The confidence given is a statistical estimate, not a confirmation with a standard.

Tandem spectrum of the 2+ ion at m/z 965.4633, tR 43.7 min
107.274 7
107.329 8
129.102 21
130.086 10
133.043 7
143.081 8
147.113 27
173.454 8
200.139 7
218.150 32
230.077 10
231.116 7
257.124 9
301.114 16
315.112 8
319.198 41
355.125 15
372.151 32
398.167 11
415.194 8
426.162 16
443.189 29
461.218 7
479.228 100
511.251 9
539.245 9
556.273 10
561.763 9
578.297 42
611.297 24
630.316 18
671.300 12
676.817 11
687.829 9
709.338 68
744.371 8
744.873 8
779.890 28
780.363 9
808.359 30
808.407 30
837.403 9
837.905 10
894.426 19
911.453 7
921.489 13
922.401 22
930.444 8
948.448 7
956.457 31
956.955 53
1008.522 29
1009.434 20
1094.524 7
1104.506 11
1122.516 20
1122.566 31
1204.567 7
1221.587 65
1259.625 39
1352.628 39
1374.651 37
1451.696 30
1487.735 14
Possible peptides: {"AANDALDHNSLVMVC[Carbamidomethyl]TAK": "99%"}
Precursor mass error: +1.9 ppm
Matched intensity: 94%
Cleavages seen: 16 of 17
Protein: Lon protease (lon, A0AA86AM78)
Organism: Sulfurospirillum multivorans
Neutral mass: 1928.912 Da
Order taken from the database: none
Explained peaks:
- y1, 147.11
- y2, 218.15
- y3, 319.20
- y4, 479.23
- y5, 578.30
- y6, 709.34
- y7, 808.41
- y8, 921.49
- y9, 1008.52
- y10, 1122.57
- y11, 1259.63
- y11^2, 630.32
- y12, 1374.65
- y12^2, 687.83
- y13, 1487.74
- y13^2, 744.37
- y14^2, 779.89
- y15^2, 837.40
- y16^2, 894.43
- b2, 143.08
- b3, 257.12
- b4, 372.15
- b5, 443.19
- b6, 556.27
- b7, 671.30
- b8, 808.36
- b9, 922.40
- b10, 1009.43
- b11, 1122.52
- b11^2, 561.76
- b12, 1221.59
- b12^2, 611.30
- b13, 1352.63
- b13^2, 676.82
- b14, 1451.70
- y1-H2O, 129.10
- y1-NH3, 130.09
- y2-H2O, 200.14
- y4-H2O, 461.22
- b4-NH3, 355.13
- b5-NH3, 426.16
- b6-NH3, 539.25
- b11-H2O, 1104.51
- b12-NH3, 1204.57
- a5, 415.19
- a8, 780.36
- a11, 1094.52
- precursor-H2O^2, 956.46
- precursor-NH3^2, 956.96
- int ND, 230.08
- int VM, 231.12
- int AND, 301.11
- immonium C(cam), 133.04
- y13^2+i, 744.87
- y15^2+i, 837.91

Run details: The study's record names Sulfurospirillum multivorans and Sulfurospirillum cavolei NBRC 109482. Sample details: material: cells; extract: crude extract, short SDS gel cleanup. Peptides were generated by digestion with trypsin. The fragmentation method was HCD, and the measurements were made on Orbitrap Fusion.